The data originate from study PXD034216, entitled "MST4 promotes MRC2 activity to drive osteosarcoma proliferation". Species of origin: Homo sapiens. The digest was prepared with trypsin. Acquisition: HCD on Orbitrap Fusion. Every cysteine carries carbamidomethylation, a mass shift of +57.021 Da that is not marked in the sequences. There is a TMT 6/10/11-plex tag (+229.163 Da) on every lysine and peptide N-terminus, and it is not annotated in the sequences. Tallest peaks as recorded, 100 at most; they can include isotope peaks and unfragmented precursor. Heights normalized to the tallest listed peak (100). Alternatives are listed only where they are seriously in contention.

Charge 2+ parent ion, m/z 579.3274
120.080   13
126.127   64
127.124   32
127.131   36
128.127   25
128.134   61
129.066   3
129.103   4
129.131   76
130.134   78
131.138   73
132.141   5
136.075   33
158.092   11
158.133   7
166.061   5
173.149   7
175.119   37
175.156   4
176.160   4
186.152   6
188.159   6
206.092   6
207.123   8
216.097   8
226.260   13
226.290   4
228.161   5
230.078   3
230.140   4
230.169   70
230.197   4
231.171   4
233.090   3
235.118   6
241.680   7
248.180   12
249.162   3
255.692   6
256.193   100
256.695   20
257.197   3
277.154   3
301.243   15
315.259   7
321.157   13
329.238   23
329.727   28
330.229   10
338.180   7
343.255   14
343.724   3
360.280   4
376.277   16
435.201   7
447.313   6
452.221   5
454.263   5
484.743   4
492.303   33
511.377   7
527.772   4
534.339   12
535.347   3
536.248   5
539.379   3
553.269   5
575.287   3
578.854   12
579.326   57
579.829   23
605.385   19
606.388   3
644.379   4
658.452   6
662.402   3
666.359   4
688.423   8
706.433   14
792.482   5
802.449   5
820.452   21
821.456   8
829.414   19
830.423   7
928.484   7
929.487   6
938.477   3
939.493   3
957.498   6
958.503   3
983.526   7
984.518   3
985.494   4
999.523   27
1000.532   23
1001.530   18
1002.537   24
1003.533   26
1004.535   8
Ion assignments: 126.127 = reporter ion; 127.124 = reporter ion; 127.131 = reporter ion; 128.127 = reporter ion; 128.134 = reporter ion; 129.131 = reporter ion; 130.134 = reporter ion; 131.138 = reporter ion; 132.141 = reporter ion+i; 136.075 = imm Y; 158.092 = y1-NH3; 175.119 = y1; 230.169 = whole tag; 231.171 = whole tag+i; 301.243 = a1; 321.157 = y2-NH3; 329.238 = b1; 338.180 = y2; 435.201 = y3-NH3; 452.221 = y3; 492.303 = b2; 536.248 = y4-NH3; 553.269 = y4; 579.326 = precursor^2; 579.829 = precursor^2+i; 605.385 = b3; 606.388 = b3+i; 666.359 = y5; 688.423 = b4-H2O; 706.433 = b4; 802.449 = b5-H2O; 829.414 = y6; 830.423 = y6+i; 983.526 = b6
Likeliest peptide: VYITNYR, probability 0.99
Elemental formula: C51[13C]4H85N12[15N]O14; Mass error: -3.5 ppm; Intensity explained: 59%; Bond coverage: 6 of 6; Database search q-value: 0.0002; Protein match: Myotubularin (MTM1, Q13496); Species: Homo sapiens; Observed mass: 1156.640 Da; Stretches of unproven order: none